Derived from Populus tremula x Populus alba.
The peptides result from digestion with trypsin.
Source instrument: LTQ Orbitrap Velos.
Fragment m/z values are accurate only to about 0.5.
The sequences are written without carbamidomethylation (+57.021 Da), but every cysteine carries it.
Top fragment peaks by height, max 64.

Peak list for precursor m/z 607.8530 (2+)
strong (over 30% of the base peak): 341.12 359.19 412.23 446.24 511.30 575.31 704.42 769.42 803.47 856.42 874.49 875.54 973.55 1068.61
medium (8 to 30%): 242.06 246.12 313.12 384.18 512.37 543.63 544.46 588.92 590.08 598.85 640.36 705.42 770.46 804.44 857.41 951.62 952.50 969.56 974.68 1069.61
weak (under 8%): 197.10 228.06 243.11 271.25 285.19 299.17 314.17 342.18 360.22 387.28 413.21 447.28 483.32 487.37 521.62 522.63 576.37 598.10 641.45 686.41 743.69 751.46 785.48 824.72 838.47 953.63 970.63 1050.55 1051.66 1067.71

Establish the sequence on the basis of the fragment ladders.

Precursor at m/z 607.8530 and 2+, hence neutral mass 1213.691 Da.

Here is the y series, read from the C-terminus and starting from water plus a proton (19.018):
y2 246.12: +227.10 = a gap, perhaps A + R, or K/Q + V, or L/I + N
y3 359.19: +113.07 = L/I
y4 446.24: +87.05 = S
y5 575.31: +129.07 = E
y6 704.42: +129.11 = E
y7 803.47: +99.05 = V
y8 874.49: +71.02 = A
y9 973.55: +99.06 = V
Beyond the last y ion, up to the whole peptide (MH+): 241.15 = a gap, perhaps K/Q + L/I

Reading from the N-terminal end, the b series starts at a proton (1.007):
b? 242.06: +241.05 = a gap, perhaps K/Q + L/I
b? 341.12: +99.06 = V
b? 412.23: +71.11 = A
b? 511.30: +99.07 = V
b? 640.36: +129.06 = E
b? 769.42: +129.06 = E
b? 856.42: +87.00 = S
b? 969.56: +113.14 = L/I
b? 1068.61: +99.05 = V
From: last b ion; to: whole peptide (MH+ - H2O); difference: 128.08 = K/Q

Combined: [241.05]VAVEESLV(K/Q). These steps give only the mass of each gap. L is written for L/I.

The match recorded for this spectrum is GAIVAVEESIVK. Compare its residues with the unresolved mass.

GAI weighs 241.143, for the gap of 241.05.
The whole peptide comes to 1213.692 Da, against 1213.691 measured.

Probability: 0.99
Peak identities: 246.12 y2, 359.19 y3, 446.24 y4, 575.31 y5, 704.42 y6, 803.47 y7, 874.49 y8, 973.55 y9, 487.37 y9^2, 242.06 b3, 341.12 b4, 412.23 b5, 511.30 b6, 640.36 b7, 769.42 b8, 856.42 b9, 969.56 b10, 1068.61 b11, 228.06 y2-H2O, 686.41 y6-H2O, 785.48 y7-H2O, 751.46 b8-H2O, 838.47 b9-H2O, 1050.55 b11-H2O, 313.12 a4, 384.18 a5, 483.32 a6, 598.85 prec-H2O^2, 360.22 y3 iso1, 413.21 b5 iso1, 447.28 y4 iso1, 512.37 b6 iso1, 576.37 y5 iso1, 641.45 b7 iso1, 705.42 y6 iso1, 770.46 b8 iso1, 804.44 y7 iso1, 875.54 y8 iso1, 970.63 b10 iso1, 974.68 y9 iso1, 1051.66 b11-H2O iso1